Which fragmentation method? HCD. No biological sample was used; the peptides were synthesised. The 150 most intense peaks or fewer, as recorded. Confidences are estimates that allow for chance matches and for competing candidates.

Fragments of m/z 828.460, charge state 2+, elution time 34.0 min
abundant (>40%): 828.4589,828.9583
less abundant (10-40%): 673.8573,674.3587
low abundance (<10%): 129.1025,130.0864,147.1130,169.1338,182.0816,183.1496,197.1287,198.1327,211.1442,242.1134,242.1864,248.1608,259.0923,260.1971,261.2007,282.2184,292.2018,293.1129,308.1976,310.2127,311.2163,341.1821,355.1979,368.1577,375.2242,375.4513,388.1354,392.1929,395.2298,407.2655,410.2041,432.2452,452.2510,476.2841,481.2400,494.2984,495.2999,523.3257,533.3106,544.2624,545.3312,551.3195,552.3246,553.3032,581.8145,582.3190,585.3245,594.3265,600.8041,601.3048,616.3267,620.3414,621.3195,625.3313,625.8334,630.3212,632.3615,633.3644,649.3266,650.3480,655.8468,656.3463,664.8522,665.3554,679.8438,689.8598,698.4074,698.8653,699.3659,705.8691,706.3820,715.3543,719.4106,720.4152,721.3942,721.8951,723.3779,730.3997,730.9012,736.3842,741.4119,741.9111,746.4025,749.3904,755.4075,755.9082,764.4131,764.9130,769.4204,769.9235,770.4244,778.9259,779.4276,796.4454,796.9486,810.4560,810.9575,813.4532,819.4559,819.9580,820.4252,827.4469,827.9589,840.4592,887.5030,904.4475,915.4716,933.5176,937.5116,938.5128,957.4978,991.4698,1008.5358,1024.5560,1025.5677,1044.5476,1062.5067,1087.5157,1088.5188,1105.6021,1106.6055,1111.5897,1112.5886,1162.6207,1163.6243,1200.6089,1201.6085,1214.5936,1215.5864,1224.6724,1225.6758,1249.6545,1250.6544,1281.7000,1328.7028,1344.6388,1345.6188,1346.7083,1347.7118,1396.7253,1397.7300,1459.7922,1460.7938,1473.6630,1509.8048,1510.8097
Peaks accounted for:
* 828.46 = p^2
* 828.96 = p^2+i
* 673.86 = y14^2
* 674.36 = y14^2+i
* 778.93 = y16^2
* 730.40 = y15^2
* 1346.71 = y14
* 819.46 = p-18^2
* 197.13 = b2
* 698.87 = b15^2
* 779.43 = y16^2+i
* 819.96 = p-18^2+i
* 260.20 = y2
* 730.90 = y15^2+i
* 310.21 = b3
* 1347.71 = y14+i
* 699.37 = b15^2+i
* 755.41 = b16^2
* 937.51 = y9
* 1105.60 = y11
* 755.91 = b16^2+i
* 1396.73 = b15
* 169.13 = a2
* 664.85 = y14-18^2
* 1459.79 = y15
* 719.41 = b8
* 551.32 = b6
* 632.36 = y6
* 1162.62 = y12
* 432.25 = y4
* 1249.65 = y13
* 581.81 = y12^2
* 1397.73 = b15+i
* 1106.61 = y11+i
* 1460.79 = y15+i
* 938.51 = y9+i
* 211.14 = int. PL
* 665.36 = y14-18^2+i
* 494.30 = b5
* 769.42 = y7
* 407.27 = b4
* 1024.56 = b11
* 147.11 = y1
* 545.33 = y5
* 625.33 = y13^2
* 410.20 = int. PSGPA
* 1163.62 = y12+i
* 721.39 = y15-18^2
* 770.42 = y7+i
* 1250.65 = y13+i
* 887.50 = b10
* 1224.67 = b13
* 183.15 = int. PL-28
* 1111.59 = b12
* 129.10 = y1-18
* 582.32 = y12^2+i
* 533.31 = b6-18
* 311.22 = b3+i
* 721.90 = y15-18^2+i
* 720.42 = b8+i
* 553.30 = y11^2
* 282.22 = a3
* 292.20 = b3-18
* 625.83 = y13^2+i
* 375.22 = y3
* 1328.70 = y14-18
* 552.32 = b6+i
* 261.20 = y2+i
* 1025.57 = b11+i
* 198.13 = b2+i
* 746.40 = b16-18^2
* 1509.80 = b16
* 242.11 = int. PSG
* 633.36 = y6+i
* 452.25 = int. PLPSG
* 242.19 = y2-18
* 523.33 = a6
* 1281.70 = b14
* 1225.68 = b13+i
* 476.28 = b5-18
* 1510.81 = b16+i
* 130.09 = y1-17
* 395.23 = int. PLPS
* 689.86 = b15-18^2
* 840.46 = y8
* 355.20 = int. LPSG
* 495.30 = b5+i
* 1112.59 = b12+i
* 616.33 = y13-18^2
* 308.20 = int. PLP
Best hit: VPLPSGPAPAHSLGDLK (0.99)
Modified residues: none | Theoretical neutral mass: 1654.9043 Da | Share of listed intensity explained: 96% | Precursor neutral mass: 1654.905 Da